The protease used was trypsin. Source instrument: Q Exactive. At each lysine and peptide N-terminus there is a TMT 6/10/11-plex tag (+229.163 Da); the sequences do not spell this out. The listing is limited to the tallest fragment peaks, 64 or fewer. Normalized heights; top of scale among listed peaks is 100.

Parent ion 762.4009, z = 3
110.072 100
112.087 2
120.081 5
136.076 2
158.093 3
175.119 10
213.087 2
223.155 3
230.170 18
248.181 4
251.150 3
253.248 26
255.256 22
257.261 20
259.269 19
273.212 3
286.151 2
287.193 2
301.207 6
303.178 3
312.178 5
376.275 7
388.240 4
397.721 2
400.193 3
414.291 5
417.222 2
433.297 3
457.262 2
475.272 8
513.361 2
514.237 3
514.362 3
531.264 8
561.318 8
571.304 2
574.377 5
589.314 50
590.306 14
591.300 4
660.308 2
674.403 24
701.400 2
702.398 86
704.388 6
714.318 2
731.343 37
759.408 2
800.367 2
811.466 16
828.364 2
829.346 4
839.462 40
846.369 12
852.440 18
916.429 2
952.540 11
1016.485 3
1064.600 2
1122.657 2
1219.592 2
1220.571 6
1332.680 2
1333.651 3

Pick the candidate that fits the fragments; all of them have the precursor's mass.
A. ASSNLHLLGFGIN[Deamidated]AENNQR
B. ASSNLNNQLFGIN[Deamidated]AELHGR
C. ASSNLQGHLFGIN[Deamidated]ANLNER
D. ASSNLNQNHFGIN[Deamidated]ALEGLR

A, sequence ASSNLHLLGFGIN[Deamidated]AENNQR. How many b and y ions match? 18 for A, 6 for B, 6 for C and 6 for D.

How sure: very strong
Peaks accounted for: 110.072 (immonium H), 702.398 (b5), 589.314 (b4), 839.462 (b6), 731.343 (y6), 674.403 (a5), 230.170 (intact tag), 811.466 (a6), 846.369 (y7), 952.540 (b7), 175.119 (y1), 561.318 (a4), 531.264 (y4), 475.272 (b3), 1220.571 (y11), 301.207 (b1), 120.081 (immonium F), 829.346 (y7-NH3), 388.240 (b2), 303.178 (y2), 1333.651 (y12), 251.150 (internal LH), 223.155 (internal LH-CO), 400.193 (y3-NH3), 514.237 (y4-NH3), 158.093 (y1-NH3), 1016.485 (y9), 273.212 (a1), 286.151 (y2-NH3), 571.304 (b4-H2O), 660.308 (y5), 457.262 (b3-H2O), 417.222 (y3), 1122.657 (b9), 714.318 (y6-NH3), 828.364 (y7-H2O), 112.087 (immonium R-NH3)